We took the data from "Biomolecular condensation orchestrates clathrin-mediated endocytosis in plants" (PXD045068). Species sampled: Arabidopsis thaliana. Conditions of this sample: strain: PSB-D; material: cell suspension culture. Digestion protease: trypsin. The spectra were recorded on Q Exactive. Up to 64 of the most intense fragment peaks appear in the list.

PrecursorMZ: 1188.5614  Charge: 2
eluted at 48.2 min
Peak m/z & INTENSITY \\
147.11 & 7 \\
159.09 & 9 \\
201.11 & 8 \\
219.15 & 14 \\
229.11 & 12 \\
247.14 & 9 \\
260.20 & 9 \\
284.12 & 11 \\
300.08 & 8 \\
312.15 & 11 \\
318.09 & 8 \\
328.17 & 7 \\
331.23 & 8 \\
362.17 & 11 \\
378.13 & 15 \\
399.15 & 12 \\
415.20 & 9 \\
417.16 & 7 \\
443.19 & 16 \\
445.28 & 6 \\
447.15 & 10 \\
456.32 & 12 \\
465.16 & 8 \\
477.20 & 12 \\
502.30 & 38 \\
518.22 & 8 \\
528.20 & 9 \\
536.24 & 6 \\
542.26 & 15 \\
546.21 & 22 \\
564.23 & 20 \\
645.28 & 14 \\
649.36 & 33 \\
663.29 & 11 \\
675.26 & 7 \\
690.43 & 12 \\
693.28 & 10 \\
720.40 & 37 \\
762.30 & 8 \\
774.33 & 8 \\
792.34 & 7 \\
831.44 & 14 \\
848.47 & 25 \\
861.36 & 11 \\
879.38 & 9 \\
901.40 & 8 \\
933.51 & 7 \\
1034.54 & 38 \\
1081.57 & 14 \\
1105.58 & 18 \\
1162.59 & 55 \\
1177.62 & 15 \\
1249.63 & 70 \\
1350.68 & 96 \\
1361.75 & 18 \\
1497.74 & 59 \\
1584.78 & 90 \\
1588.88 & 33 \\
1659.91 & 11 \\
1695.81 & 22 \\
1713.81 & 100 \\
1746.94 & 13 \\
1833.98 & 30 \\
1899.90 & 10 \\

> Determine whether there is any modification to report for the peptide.
No, none to report.

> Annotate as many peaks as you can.
147.11: y(1) +K, 260.20: y(2) +L, 331.23: y(3) +A, 445.28: y(4) +N, 502.30: y(5) +G, 649.36: y(6) +F, 720.40: y(7) +A, 848.47: y(8) +Q, 1034.54: y(9) +W, 1105.58: y(10) +A, 1162.59: y(11) +G, 1249.63: y(12) +S, 1350.68: y(13) +T, 1497.74: y(14) +F, 1584.78: y(15) +S, 1713.81: y(16) +E, 1899.90: y(18) +SV, 247.14: b(2) +VF, 362.17: b(3) +D, 477.20: b(4) +D, 564.23: b(5) +S, 663.29: b(6) +V, 792.34: b(7) +E, 879.38: b(8) +S, 831.44: y(8)-NH3, 1695.81: y(16)-H2O, 546.21: b(5)-H2O, 645.28: b(6)-H2O, 774.33: b(7)-H2O, 861.36: b(8)-H2O, 219.15: a(2), 536.24: a(5), 300.08: int(DDS-H2O), 318.09: int(DDS), 378.13: int(FDD), 417.16: int(DDSV), 465.16: int(FDDS)

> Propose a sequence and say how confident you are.
VFDDSVESFTSGAWQAFGNALK
How sure: high, 99%

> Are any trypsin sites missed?
None present.

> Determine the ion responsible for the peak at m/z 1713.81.
m/z 1713.81, ion y(16), the last 16 residues (ESFTSGAWQAFGNALK), charge 1+.